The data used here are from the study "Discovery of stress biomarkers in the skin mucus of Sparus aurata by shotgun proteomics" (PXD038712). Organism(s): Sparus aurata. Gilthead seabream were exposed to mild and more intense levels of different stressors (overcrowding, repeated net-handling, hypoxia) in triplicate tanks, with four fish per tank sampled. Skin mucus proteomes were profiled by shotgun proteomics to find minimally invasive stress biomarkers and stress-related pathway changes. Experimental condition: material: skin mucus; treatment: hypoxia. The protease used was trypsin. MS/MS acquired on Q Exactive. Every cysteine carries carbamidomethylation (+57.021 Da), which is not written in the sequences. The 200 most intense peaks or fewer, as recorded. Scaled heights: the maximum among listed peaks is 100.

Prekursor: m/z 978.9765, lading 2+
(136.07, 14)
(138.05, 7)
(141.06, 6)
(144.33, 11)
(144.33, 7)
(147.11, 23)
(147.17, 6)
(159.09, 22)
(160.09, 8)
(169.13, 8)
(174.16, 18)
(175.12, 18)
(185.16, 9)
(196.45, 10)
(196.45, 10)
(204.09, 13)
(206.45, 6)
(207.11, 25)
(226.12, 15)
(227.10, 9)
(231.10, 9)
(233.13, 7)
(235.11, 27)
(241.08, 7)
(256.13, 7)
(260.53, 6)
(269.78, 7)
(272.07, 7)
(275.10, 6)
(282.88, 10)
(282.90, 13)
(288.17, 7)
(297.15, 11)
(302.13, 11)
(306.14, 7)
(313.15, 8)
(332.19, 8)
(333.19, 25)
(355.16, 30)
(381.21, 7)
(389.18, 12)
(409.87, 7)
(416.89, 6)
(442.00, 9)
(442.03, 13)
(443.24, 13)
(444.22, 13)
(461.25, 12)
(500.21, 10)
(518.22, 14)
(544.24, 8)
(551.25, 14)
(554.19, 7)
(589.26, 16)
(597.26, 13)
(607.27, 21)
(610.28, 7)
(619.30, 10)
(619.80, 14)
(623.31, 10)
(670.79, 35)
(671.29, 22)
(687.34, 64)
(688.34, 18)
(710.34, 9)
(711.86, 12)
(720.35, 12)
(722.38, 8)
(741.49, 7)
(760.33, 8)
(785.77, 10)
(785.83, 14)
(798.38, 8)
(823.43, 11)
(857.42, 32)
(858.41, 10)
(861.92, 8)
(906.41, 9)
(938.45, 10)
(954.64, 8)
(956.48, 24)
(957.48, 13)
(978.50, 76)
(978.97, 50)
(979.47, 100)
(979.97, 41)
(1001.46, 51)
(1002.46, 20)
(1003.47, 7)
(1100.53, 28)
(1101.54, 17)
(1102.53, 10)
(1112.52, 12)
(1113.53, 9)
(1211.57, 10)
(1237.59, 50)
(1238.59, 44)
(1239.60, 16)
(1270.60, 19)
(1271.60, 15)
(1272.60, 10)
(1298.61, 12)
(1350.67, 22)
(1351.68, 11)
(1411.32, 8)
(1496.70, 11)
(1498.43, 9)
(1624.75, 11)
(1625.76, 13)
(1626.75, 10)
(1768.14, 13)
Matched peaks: 147.11 is y1, 333.19 is y2, 461.25 is y3, 687.34 is y5, 1001.46 is y8, 1100.53 is y9, 1237.59 is y10, 619.30 is y10 2+, 1350.67 is y11, 861.92 is y15 2+, 235.11 is b2, 306.14 is b3, 607.27 is b6, 720.35 is b7, 857.42 is b8, 956.48 is b9, 1270.60 is b12, 1496.70 is b14, 1624.75 is b15, 443.24 is y3-H2O, 444.22 is y3-NH3, 798.38 is y6-H2O, 389.18 is b4-H2O, 518.22 is b5-H2O, 589.26 is b6-H2O, 207.11 is a2, 978.97 is prec 2+, 227.10 is internal-EP, 231.10 is internal-TE, 302.13 is internal-ATE, 355.16 is internal-QEP, 159.09 is imm. W, 619.80 is y10 2+ 13C, 688.34 is y5 13C, 957.48 is b9 13C, 979.47 is prec 2+ 13C, 979.97 is prec 2+ 13C2, 1002.46 is y8 13C, 1003.47 is y8 13C2, 1101.54 is y9 13C, 1238.59 is y10 13C, 1239.60 is y10 13C2, 1271.60 is b12 13C, 1272.60 is b12 13C2, 1351.68 is y11 13C, 1625.76 is b15 13C, 1626.75 is b15 13C2
Rank 1: SFATEAIHVGQEPEQWK [99%]
PTMs: none
Molecular formula: C88H129N23O28
Calculated monoisotopic mass: 1955.9377 Da
Explained intensity: 59%
Cleavages seen: 10 of 16
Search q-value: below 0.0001
Protein: Cystathionine gamma-lyase (CTH, A0A671Z3D7)
Organism: Sparus aurata